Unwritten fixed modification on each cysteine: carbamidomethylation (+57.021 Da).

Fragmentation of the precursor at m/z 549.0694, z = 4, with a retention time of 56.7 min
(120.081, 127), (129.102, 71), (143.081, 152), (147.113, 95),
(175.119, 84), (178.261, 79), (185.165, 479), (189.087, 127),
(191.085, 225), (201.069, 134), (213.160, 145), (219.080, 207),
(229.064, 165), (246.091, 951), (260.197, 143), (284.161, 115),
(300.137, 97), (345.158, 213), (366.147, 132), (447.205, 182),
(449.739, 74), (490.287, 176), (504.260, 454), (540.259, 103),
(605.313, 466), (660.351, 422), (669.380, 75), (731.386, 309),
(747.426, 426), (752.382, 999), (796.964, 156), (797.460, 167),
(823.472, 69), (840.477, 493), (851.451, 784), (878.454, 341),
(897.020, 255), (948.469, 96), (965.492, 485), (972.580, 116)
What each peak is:
175.119: y_1
972.580: y_8
669.380: y_11++
747.426: y_13++
796.964: y_14++
840.477: y_15++
897.020: y_16++
213.160: b_2
185.165: a_2
797.460: y_14++ 13C
Possible sequences:
  VISTLSVGVDHLALDEIKKR	fairly confident
Formula: C97H169N27O30
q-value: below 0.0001
Protein match: Glyoxylate reductase/hydroxypyruvate reductase (Grhpr, Q91Z53)
Organism: Mus musculus
Neutral mass: 2192.248 Da

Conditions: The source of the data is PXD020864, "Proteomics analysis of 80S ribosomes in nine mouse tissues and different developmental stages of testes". Sample organism: Mus musculus. Enzymatic digestion was performed using trypsin. Acquisition details: instrument Orbitrap Fusion Lumos, fragmentation HCD.